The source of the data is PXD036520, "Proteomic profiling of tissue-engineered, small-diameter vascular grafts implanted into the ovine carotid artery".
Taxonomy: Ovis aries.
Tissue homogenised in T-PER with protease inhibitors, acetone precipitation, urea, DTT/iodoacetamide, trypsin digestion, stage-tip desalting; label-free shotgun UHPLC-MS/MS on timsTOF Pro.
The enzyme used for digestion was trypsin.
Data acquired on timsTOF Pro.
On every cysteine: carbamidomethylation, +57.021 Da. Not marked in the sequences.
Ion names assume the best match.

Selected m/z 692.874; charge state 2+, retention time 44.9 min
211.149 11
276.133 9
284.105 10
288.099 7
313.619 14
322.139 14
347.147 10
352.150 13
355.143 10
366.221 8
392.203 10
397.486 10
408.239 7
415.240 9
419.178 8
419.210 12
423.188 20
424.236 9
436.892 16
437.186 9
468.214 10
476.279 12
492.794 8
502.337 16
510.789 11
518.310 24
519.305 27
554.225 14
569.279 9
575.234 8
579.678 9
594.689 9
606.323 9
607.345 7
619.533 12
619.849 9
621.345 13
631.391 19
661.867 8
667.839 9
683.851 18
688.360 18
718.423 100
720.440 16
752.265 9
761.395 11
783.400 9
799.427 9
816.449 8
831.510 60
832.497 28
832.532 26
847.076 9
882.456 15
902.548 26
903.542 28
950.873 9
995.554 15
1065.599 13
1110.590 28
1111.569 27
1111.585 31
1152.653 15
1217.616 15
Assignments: 518.310 (y4), 631.391 (y5), 718.423 (y6), 831.510 (y7), 902.548 (y8), 1065.599 (y9), 1152.653 (y10), 554.225 (b5), 1111.569 (b10), 683.851 (prec-H2O++), 322.139 (internal-SYA), 352.150 (internal-TSY), 423.188 (internal-TSYA)
Suggested sequence: MTSYALSIPFVR (prob. 90%)
Modified residues: none
Elemental formula: C64H101N15O17S
Calculated mass: 1383.7221 Da
Share of listed intensity explained: 36%
Backbone bonds with an ion: 8 of 11
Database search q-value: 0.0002
Organism: Ovis aries
Neutral mass: 1383.733 Da
Order taken from the database: M1-T2, P9-F10, V11-R12